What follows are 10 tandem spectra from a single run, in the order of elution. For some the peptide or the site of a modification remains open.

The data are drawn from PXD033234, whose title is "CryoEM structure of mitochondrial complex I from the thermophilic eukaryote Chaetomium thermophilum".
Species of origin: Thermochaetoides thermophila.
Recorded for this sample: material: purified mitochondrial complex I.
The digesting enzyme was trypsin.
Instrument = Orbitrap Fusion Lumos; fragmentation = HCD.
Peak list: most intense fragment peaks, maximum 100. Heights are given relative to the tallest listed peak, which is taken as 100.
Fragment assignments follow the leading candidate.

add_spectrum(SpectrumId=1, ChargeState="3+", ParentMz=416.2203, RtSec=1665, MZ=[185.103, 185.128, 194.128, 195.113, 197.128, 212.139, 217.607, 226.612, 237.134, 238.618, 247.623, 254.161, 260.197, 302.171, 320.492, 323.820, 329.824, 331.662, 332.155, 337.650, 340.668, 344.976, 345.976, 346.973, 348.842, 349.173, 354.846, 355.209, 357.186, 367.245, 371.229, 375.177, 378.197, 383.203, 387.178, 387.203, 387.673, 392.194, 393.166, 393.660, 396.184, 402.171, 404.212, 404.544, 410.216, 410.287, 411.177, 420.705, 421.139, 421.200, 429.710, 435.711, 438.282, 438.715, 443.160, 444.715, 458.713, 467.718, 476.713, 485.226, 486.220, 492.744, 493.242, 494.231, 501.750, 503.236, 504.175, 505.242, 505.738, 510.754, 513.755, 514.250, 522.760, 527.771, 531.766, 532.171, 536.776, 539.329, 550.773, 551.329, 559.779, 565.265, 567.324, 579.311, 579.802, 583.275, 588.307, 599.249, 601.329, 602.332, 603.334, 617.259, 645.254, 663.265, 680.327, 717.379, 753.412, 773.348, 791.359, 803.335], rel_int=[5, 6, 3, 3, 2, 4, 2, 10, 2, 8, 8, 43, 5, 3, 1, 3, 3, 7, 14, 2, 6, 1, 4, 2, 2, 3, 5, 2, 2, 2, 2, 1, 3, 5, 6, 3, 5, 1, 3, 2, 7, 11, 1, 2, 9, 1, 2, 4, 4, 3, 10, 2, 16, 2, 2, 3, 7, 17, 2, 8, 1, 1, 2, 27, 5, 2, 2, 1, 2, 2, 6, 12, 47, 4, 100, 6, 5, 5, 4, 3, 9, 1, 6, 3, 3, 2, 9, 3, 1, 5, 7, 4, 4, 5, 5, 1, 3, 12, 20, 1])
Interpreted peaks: b_2 = 185.128, int(PV) = 197.128, int(PR) = 254.161, y_2 = 260.197, y_6-H2O++ = 331.662, y_6-NH3++ = 332.155, y_6++ = 340.668, y_9+++ = 354.846, int(IPR) = 367.245, int(PRE) = 383.203, y_7-H2O++ = 396.184, p-H2O+++ = 410.216, a_4 = 410.287, int(PVGE(+37.95)) = 421.139, b_4 = 438.282, b_9-H2O++ = 485.226, b_9++ = 494.231, y_9-H2O++ = 522.760, y_9++ = 531.766, a_5 = 539.329, b_10++ = 550.773, y_5-H2O = 565.265, b_5 = 567.324, y_5 = 583.275, y_10++ = 588.307, y_6 = 680.327, y_7-H2O = 791.359
Candidate: AIPREPVGEIK plus a calcium ion in place of two protons (+37.947 Da), site not determined
Assignment confidence: fairly confident, 90%

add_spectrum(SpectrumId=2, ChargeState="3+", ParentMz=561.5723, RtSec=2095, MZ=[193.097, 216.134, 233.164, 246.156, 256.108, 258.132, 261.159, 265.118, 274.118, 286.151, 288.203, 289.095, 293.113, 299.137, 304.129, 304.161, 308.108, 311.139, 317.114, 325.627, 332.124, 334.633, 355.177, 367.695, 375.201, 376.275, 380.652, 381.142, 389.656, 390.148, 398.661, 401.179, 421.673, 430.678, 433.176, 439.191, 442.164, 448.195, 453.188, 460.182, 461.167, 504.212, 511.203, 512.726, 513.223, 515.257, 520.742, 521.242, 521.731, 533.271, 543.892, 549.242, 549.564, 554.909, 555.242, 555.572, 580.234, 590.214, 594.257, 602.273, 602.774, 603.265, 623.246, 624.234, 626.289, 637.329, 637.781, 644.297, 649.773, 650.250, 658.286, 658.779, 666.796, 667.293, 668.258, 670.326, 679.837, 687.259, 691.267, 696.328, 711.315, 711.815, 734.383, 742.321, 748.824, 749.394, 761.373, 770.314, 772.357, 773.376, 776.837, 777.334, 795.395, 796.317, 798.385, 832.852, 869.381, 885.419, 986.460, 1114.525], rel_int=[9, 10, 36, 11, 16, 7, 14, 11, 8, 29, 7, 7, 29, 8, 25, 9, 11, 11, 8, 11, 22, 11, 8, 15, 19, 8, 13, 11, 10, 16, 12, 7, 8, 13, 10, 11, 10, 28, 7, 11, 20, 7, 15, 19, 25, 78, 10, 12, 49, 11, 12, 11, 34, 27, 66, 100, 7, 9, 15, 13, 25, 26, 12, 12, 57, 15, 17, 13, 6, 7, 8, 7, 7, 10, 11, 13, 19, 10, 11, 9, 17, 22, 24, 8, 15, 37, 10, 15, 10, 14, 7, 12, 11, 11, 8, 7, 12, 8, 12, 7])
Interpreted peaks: y_4++ = 258.132, y_2-H2O = 286.151, y_2 = 304.161, y_5-H2O++ = 325.627, b_3-NH3 = 332.124, y_5++ = 334.633, int(FVQ) = 375.201, y_6-H2O++ = 389.656, y_6-NH3++ = 390.148, y_6++ = 398.661, y_3-NH3 = 401.179, y_7-H2O++ = 439.191, y_7++ = 448.195, b_4-H2O = 460.182, b_4-NH3 = 461.167, y_8-H2O++ = 512.726, y_8-H2O++ iso1 = 513.223, y_4 = 515.257, y_8++ = 521.731, p-H2O+++ = 555.572, y_9-H2O++ = 594.257, y_9++ = 603.265, b_5-H2O = 623.246, b_5-NH3 = 624.234, y_5-H2O = 650.250, y_10-H2O++ = 658.779, y_5 = 668.258, b_6-H2O = 770.314, y_6 = 796.317, b_7-H2O = 869.381
Candidate: QGYEYFVQEPNER plus an aluminium ion in place of three protons (+23.958 Da), site not determined
Assignment confidence: fairly confident, 90%

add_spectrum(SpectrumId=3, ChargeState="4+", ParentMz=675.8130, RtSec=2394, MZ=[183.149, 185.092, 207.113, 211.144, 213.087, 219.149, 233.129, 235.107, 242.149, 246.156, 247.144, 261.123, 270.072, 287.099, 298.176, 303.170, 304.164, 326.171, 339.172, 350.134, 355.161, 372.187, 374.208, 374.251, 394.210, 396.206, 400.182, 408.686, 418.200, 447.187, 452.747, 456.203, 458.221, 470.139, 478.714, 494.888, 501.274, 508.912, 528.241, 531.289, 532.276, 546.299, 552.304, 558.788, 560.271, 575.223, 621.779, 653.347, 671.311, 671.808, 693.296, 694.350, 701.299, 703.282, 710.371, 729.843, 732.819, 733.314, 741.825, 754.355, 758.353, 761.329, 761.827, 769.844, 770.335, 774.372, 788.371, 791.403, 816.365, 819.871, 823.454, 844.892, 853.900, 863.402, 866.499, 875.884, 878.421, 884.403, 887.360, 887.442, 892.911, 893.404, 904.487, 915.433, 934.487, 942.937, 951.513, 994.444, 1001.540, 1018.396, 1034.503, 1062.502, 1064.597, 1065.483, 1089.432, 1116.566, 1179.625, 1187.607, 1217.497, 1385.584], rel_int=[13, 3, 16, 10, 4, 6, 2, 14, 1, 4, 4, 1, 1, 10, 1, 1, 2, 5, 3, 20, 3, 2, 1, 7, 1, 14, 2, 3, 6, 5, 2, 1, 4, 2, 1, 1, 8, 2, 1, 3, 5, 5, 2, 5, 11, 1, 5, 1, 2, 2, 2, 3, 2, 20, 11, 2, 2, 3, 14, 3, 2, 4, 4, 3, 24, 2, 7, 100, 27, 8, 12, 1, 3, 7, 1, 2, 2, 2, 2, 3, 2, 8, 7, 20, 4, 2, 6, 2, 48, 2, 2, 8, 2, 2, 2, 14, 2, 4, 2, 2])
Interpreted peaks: int(AGI) = 242.149, y_2 = 246.156, int(FVG) = 304.164, y_6++ = 339.172, int(GDKA) = 372.187, y_3 = 374.251, int(PPAQ) = 394.210, b_7++ = 408.686, b_8++ = 458.221, y_14+++ = 494.888, y_5 = 546.299, b_4 = 575.223, p-H2O++++ = 671.311, y_13++ = 693.296, b_6 = 703.282, y_14-H2O++ = 732.819, y_14-NH3++ = 733.314, y_14++ = 741.825, y_15-H2O++ = 761.329, y_15-NH3++ = 761.827, y_15++ = 770.335, a_7 = 788.371, b_7 = 816.365, y_16++ = 819.871, y_17-H2O++ = 884.403, y_8 = 887.360, a_8 = 887.442, y_17++ = 893.404, b_8 = 915.433, y_18++ = 942.937, y_9 = 1018.396, a_9 = 1034.503, b_9 = 1062.502, y_10 = 1089.432, y_11 = 1217.497, y_13 = 1385.584
Candidate: RC(+57.02)EEAGIVFVGPPAQAMADMGDKAR with an aluminium ion in place of three protons (+23.958 Da) (unlocalised)
Assignment confidence: fairly confident, 90%

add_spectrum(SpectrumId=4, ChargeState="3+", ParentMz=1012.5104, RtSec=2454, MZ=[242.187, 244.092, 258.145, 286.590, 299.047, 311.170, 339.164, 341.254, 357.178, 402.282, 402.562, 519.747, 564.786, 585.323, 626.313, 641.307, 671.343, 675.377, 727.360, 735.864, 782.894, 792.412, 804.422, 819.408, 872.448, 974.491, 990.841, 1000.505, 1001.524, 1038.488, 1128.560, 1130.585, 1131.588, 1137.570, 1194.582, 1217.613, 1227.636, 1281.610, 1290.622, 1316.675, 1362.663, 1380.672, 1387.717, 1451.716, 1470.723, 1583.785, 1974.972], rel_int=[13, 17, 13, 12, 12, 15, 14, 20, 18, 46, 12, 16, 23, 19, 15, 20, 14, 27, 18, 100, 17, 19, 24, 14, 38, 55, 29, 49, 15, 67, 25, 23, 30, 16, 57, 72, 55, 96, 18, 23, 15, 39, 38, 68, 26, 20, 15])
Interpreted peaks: b_2 = 242.187, int(NE) = 244.092, int(AVS) = 258.145, int(NEI-H2O) = 339.164, b_3 = 341.254, int(NEI) = 357.178, y_3 = 402.282, y_9++ = 519.747, b_9++ = 564.786, b_5 = 585.323, y_12++ = 641.307, b_11++ = 671.343, y_6 = 675.377, b_12++ = 735.864, y_15++ = 782.894, b_13++ = 792.412, y_7 = 804.422, b_14-NH3++ = 819.408, b_7 = 872.448, y_9-CH4SO = 974.491, p-CH4SO+++ = 990.841, b_8 = 1000.505, y_9 = 1038.488, b_9 = 1128.560, y_11-CH4SO = 1130.585, y_11-CH4SO iso1 = 1131.588, y_11 = 1194.582, y_12-CH4SO = 1217.613, b_10 = 1227.636, y_12 = 1281.610, y_13-CH4SO = 1316.675, y_13-H2O = 1362.663, y_13 = 1380.672, y_14-CH4SO = 1387.717, y_14 = 1451.716, b_12 = 1470.723
Candidate: KLVDETWQQVNEIAVSGVSM(+15.99)ESADKVR selected as M+1
Assignment confidence: confident, 99%
Mods: oxidation on M20
Share of listed intensity explained: 88%

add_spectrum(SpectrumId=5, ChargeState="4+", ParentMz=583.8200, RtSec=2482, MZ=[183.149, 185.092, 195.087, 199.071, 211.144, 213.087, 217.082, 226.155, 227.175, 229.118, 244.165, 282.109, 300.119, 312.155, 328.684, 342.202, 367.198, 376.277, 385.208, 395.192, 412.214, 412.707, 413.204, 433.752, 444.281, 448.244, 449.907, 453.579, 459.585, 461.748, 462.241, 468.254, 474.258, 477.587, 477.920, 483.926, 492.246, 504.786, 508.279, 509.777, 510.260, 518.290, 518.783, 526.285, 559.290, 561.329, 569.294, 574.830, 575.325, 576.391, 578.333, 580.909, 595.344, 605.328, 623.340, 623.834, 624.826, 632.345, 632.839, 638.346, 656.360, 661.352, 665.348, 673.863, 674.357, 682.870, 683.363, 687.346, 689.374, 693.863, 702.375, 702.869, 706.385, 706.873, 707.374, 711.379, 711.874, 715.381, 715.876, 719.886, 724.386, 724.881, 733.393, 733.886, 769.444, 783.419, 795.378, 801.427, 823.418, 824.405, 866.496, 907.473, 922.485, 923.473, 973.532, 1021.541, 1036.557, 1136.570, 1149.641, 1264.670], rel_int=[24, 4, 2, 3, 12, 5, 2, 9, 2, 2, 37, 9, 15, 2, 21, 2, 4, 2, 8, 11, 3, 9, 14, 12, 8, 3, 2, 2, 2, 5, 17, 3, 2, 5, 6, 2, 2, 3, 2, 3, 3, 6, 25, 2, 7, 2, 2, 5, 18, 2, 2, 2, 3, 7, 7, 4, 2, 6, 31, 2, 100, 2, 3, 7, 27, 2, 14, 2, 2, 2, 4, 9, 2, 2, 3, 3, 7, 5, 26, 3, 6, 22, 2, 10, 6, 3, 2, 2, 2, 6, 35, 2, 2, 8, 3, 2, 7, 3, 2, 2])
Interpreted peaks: int(PL-CO) = 183.149, int(PD-CO) = 185.092, int(DT-H2O) = 199.071, int(PL) = 211.144, int(PD) = 213.087, int(DT) = 217.082, b_2 = 226.155, int(LL) = 227.175, int(LD) = 229.118, y_2 = 244.165, int(PDS-H2O) = 282.109, int(PDS) = 300.119, y_6++ = 328.684, int(LLD) = 342.202, b_7++ = 412.707, int(LPDS) = 413.204, y_8++ = 433.752, y_4 = 444.281, b_8++ = 462.241, b_9-H2O++ = 509.777, b_9++ = 518.783, y_10-NH3++ = 526.285, b_5 = 559.290, b_10++ = 575.325, int(PLPDSI) = 623.340, b_11-H2O++ = 623.834, b_11++ = 632.839, y_6-H2O = 638.346, y_6 = 656.360, b_12-H2O++ = 674.357, b_12++ = 683.363, b_6 = 687.346, b_13-H2O++ = 724.881, b_13++ = 733.886, y_7 = 769.444, b_7 = 824.405, y_8 = 866.496, b_8 = 923.473, b_9 = 1036.557, b_10 = 1149.641, b_11 = 1264.670
Candidate: KPAFN(+0.98)QHVLLDTTPLPDSIPK
Assignment confidence: fairly confident, 90%
Mods: deamidation on N5
Share of listed intensity explained: 71%

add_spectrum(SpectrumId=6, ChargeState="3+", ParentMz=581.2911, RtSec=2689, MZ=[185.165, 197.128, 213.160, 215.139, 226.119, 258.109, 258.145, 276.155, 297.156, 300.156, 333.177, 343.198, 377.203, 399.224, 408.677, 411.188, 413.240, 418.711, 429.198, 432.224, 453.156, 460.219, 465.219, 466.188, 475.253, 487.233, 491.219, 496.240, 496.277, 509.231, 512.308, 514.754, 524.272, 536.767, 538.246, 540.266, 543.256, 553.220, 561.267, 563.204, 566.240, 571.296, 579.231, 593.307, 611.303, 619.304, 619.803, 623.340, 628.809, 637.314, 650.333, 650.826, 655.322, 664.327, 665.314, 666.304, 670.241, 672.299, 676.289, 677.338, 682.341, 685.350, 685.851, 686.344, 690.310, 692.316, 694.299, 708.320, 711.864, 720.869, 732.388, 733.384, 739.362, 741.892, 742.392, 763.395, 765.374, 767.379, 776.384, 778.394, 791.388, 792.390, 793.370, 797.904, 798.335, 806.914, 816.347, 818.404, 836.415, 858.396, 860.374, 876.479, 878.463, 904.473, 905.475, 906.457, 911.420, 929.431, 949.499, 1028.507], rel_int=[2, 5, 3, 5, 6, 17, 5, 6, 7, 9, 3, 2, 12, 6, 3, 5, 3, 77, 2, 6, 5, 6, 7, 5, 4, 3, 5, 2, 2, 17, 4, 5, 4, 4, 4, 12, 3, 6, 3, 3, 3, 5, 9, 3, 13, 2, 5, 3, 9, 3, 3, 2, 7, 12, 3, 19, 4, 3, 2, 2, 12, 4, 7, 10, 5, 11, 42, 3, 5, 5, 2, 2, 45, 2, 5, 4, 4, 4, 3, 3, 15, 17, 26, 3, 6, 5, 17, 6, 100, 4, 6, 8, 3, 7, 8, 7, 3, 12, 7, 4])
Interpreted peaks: int(IV-CO) = 185.165, int(IV) = 213.160, int(PGA) = 226.119, b_3 = 258.109, y_2-H2O = 258.145, y_2 = 276.155, int(PGAA) = 297.156, y_3 = 377.203, y_8++ = 418.711, int(EIAD(+23.96)) = 453.156, int(PGAAY) = 460.219, y_9++ = 475.253, y_4 = 540.266, int(PGAAYT) = 561.267, b_6-H2O = 563.204, y_5 = 611.303, y_12++ = 650.826, y_6-H2O = 664.327, y_6-NH3 = 665.314, a_7 = 666.304, b_7-H2O = 676.289, y_13-H2O++ = 677.338, y_6 = 682.341, y_13++ = 686.344, b_7 = 694.299, y_7 = 739.362, a_8 = 765.374, b_8 = 793.370, y_8-H2O = 818.404, y_8 = 836.415, b_9 = 906.457, y_9 = 949.499
Candidate: GAEIADIVLPGAAYTEK, carrying an aluminium ion in place of three protons (+23.958 Da) at an undetermined site
Assignment confidence: fairly confident, 90%

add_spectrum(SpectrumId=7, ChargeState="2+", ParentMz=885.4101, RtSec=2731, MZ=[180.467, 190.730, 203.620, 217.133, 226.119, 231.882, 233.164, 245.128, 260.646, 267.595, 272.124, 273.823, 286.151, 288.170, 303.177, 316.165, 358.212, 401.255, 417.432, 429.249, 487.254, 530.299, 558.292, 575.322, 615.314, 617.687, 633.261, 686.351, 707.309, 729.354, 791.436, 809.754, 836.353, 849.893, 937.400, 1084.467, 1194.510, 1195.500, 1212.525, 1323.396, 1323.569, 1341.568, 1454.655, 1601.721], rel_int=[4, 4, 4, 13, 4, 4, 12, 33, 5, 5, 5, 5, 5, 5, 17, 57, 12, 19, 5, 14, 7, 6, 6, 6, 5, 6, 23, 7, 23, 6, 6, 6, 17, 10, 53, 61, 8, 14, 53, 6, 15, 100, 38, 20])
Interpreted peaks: int(PF-CO) = 217.133, int(PF) = 245.128, y_2-NH3 = 286.151, a_3 = 288.170, y_2 = 303.177, b_3 = 316.165, int(PFI) = 358.212, a_4 = 401.255, b_4 = 429.249, int(PFIE) = 487.254, a_5 = 530.299, b_5 = 558.292, int(PFIEQ) = 615.314, y_4-NH3 = 633.261, b_6 = 686.351, y_5 = 707.309, y_6 = 836.353, y_13++ = 849.893, y_7 = 937.400, y_8 = 1084.467, y_9-H2O = 1194.510, y_9-NH3 = 1195.500, y_9 = 1212.525, y_10-H2O = 1323.569, y_10 = 1341.568, y_11 = 1454.655, y_12 = 1601.721
Candidate: APFIEQFTEGW(+31.99)EQR
Assignment confidence: fairly confident, 85%
Mods: dioxidation on W11
Share of listed intensity explained: 87%

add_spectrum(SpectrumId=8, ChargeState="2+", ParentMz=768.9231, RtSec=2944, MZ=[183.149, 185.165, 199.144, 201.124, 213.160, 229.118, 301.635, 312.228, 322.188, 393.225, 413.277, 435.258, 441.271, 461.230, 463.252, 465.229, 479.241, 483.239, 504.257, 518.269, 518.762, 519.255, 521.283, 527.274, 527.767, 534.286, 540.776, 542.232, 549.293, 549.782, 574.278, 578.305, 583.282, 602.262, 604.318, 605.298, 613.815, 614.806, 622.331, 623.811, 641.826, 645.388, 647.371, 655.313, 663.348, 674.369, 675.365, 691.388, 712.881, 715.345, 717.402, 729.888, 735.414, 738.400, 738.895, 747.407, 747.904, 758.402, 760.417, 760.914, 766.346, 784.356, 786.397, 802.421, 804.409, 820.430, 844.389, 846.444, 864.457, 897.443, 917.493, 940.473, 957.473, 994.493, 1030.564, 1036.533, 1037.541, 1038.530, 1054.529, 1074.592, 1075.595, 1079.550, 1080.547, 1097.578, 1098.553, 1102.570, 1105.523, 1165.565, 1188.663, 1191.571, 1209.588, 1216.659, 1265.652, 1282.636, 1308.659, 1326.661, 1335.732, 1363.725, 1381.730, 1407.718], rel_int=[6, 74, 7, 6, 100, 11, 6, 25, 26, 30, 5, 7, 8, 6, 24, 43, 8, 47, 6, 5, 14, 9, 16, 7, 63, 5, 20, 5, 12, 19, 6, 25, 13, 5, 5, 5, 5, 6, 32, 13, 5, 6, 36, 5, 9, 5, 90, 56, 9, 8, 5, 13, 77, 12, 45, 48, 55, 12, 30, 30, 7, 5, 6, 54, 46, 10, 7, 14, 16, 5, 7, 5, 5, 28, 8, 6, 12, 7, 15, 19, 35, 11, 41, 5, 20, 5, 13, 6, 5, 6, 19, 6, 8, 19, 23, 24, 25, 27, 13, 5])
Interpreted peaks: a_2 = 185.165, b_2 = 213.160, b_3 = 312.228, y_2 = 322.188, y_3 = 393.225, a_4 = 435.258, b_4 = 463.252, y_4-NH3 = 504.257, y_4 = 521.283, y_5-H2O = 604.318, y_5-NH3 = 605.298, y_5 = 622.331, y_6-H2O = 717.402, y_6 = 735.414, p-NH3++ = 760.417, p-NH3++ iso1 = 760.914, y_7-H2O = 846.444, y_7 = 864.457, y_9 = 1074.592
Candidate: IVVEPLELTQAFR with a sodium ion in place of a proton (+21.982 Da); the site is not settled
Assignment confidence: fairly confident, 90%

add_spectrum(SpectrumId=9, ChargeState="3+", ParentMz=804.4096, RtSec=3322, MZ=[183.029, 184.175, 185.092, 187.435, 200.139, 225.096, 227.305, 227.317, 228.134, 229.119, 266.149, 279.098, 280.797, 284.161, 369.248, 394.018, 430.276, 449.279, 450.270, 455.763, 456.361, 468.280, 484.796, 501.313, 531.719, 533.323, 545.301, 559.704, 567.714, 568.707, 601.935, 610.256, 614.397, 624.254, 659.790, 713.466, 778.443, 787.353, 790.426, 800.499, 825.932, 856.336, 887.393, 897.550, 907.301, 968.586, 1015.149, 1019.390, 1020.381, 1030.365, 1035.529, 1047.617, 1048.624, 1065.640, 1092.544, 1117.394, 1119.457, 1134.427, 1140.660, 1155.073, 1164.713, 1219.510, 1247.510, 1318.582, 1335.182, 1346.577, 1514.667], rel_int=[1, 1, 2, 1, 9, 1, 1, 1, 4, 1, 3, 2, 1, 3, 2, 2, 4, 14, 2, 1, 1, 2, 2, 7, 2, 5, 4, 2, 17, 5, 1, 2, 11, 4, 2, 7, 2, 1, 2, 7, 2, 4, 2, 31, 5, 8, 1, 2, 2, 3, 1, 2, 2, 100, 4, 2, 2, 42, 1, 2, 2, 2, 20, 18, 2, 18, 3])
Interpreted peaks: nothing assigned
Candidate: unidentified

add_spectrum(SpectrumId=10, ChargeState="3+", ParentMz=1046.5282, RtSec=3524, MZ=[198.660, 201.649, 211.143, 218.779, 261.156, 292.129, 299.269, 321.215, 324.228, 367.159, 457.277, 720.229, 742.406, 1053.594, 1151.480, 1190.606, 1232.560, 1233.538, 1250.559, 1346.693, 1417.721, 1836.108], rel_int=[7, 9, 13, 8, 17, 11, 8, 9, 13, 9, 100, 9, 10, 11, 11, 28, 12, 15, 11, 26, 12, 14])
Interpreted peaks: int(PL) = 211.143, y_2 = 261.156, b_2 = 292.129, int(PLI) = 324.228, y_4 = 457.277, y_7 = 742.406, b_10 = 1151.480, y_11 = 1190.606, b_11-NH3 = 1233.538, b_11 = 1250.559, y_13 = 1346.693, y_14 = 1417.721
Candidate: QYSPMAVNEMVPLIFAGVN(+0.98)GYLDAVPVNK
Assignment confidence: fairly confident, 85%
Mods: deamidation on N19
Share of listed intensity explained: 73%